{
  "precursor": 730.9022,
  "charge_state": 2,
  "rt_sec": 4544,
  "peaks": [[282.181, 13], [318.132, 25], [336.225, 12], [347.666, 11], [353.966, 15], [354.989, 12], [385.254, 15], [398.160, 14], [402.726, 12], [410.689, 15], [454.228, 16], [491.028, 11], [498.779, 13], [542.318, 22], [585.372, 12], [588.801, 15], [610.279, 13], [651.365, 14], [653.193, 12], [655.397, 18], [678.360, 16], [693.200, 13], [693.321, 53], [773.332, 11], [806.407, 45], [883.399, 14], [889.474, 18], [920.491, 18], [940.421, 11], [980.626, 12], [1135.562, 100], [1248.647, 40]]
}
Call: IVITDILC[+57.0215]NMLR
Estimated confidence: 0.90
Modifications: carbamidomethylation on C8
Chemical formula: C63H113N17O18S2
Backbone bonds with an ion: 5 of 11
Measured neutral mass: 1459.790 Da
Order not fixed by the main ion series: I1-V2, T4-D5, C8-R12
Matched peaks:
542.32: b5
655.40: b6
693.32: y5
806.41: y6
1135.56: y9
1248.65: y10

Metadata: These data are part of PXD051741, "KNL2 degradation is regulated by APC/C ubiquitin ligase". Sample organism: Arabidopsis thaliana. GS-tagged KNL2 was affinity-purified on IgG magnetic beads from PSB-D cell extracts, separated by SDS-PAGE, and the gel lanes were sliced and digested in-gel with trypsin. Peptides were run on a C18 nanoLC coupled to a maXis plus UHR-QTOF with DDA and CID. Proteolytic enzyme: trypsin. These spectra were measured on maXis.